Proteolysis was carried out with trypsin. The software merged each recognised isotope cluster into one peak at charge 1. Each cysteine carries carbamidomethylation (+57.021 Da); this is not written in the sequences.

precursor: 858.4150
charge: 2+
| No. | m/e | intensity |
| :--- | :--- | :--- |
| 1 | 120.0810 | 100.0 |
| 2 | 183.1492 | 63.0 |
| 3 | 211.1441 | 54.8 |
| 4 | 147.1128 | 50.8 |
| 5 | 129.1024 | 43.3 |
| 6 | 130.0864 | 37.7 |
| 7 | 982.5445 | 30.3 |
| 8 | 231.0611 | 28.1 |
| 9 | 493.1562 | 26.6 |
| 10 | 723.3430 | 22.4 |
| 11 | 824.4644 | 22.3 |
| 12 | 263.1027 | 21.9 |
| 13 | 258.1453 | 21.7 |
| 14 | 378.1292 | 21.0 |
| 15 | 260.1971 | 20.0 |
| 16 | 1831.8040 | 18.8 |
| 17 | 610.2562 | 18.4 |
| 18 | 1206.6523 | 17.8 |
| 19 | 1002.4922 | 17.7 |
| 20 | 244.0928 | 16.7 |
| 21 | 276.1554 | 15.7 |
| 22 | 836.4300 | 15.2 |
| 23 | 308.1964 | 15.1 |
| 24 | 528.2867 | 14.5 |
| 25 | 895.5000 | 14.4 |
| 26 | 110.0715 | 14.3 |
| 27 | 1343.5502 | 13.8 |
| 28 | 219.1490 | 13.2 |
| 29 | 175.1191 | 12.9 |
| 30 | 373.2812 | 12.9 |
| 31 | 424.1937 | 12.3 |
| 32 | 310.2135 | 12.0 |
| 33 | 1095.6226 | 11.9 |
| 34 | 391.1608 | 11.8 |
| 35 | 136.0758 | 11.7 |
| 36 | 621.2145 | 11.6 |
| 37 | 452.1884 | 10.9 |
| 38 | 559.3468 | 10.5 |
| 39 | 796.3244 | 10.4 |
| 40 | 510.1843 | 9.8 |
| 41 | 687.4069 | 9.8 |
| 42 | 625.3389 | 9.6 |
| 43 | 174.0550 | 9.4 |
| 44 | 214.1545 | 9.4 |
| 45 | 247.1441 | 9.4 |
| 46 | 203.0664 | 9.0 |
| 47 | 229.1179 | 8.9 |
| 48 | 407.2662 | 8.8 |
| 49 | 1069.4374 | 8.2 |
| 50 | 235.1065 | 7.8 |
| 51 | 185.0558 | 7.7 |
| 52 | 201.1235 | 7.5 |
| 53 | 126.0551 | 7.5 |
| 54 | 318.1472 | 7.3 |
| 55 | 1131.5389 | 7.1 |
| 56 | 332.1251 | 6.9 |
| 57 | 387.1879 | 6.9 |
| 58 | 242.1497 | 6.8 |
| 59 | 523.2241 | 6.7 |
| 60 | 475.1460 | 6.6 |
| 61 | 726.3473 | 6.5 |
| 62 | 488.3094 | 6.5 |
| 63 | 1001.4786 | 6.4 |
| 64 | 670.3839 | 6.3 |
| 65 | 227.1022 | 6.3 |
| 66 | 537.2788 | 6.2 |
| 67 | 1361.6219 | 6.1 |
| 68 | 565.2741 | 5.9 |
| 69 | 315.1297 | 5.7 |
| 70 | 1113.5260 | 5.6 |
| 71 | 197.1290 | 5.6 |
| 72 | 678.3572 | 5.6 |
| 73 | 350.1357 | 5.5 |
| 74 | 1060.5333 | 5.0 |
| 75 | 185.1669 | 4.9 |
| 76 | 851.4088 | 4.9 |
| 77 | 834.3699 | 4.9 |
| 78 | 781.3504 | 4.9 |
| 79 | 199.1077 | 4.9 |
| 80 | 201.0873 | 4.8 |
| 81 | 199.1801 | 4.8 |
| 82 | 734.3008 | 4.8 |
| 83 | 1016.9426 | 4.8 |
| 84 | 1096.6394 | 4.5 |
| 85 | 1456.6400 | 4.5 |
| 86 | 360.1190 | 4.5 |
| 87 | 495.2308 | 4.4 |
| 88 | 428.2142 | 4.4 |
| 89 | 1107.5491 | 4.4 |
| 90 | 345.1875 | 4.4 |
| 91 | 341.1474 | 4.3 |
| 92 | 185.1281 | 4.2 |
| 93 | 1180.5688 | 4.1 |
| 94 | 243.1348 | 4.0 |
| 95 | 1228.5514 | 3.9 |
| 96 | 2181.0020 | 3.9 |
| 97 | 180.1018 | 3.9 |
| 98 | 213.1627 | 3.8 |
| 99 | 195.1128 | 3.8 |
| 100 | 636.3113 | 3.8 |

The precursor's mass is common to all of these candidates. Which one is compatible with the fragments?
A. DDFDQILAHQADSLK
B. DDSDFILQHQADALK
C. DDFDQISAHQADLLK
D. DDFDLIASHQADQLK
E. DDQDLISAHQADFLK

Final answer: C, DDFDQISAHQADLLK. Ion matches (b and y): 10 for A, 4 for B, 16 for C, 6 for D and 5 for E.

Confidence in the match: secure
Fragment assignments: imm. H (110.0715), imm. F (120.0810), y1-18 (129.1024), y1-17 (130.0864), y1 (147.1128), a2 (203.0664), b2 (231.0611), y2 (260.1971), int(QAD) (315.1297), a3 (350.1357), b3-18 (360.1190), y3 (373.2812), b3 (378.1292), int(FDQ) (391.1608), int(SAHQ) (424.1937), int(QADL) (428.2142), int(HQAD) (452.1884), b4-18 (475.1460), y4 (488.3094), b4 (493.1562), y5 (559.3468), b5 (621.2145), y6-17 (670.3839), y6 (687.4069), b6 (734.3008), y7 (824.4644), y8 (895.5000), y10 (1095.6226), y11-17 (1206.6523), b12 (1343.5502), b13 (1456.6400)